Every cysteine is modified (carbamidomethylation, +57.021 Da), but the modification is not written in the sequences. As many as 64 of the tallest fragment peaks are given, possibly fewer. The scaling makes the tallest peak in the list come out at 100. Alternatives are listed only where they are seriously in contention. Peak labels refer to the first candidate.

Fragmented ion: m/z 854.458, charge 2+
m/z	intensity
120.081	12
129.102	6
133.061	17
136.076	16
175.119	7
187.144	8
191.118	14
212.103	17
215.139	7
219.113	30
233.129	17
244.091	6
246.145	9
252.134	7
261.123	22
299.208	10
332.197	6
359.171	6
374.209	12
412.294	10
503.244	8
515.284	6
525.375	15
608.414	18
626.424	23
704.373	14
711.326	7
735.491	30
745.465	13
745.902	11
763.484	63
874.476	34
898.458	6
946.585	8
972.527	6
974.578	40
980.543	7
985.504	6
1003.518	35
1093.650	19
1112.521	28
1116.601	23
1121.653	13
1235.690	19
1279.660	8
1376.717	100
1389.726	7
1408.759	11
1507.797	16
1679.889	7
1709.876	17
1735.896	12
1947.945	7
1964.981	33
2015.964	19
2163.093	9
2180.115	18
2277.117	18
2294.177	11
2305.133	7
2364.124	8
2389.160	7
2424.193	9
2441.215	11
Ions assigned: 175.119 (y1), 704.373 (y6), 874.476 (y8), 1003.518 (y9), 1116.601 (y10), 1279.660 (y11), 1376.717 (y12), 219.113 (b2), 332.197 (b3), 985.504 (y9-H2O), 191.118 (a2), 374.209 (int. LPY), 120.081 (F immonium), 136.076 (Y immonium)
Proposed peptides:
1. AFLPYLEGLNSTQVR	0.99
Molecular formula: C78H122N20O23
Theoretical neutral mass: 1706.8992 Da
Bond coverage: 8 of 14
Observed mass: 1706.901 Da
Residues the ladder does not order: A1-F2, G8-L9, N10-V14

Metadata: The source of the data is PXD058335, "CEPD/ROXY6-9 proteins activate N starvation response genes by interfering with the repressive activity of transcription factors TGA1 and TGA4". The sample was prepared from Arabidopsis thaliana. Conditions of this sample: strain: Col-0; material: root; treatment: biotin 150 µM, 1 h; extract: streptavidin pull-down of biotinylated proteins. Protease for the digest: trypsin. The mass spectrometer used for acquisition was Q Exactive HF. Where isotope peaks gave a fragment's charge, it was converted to its singly charged m/z.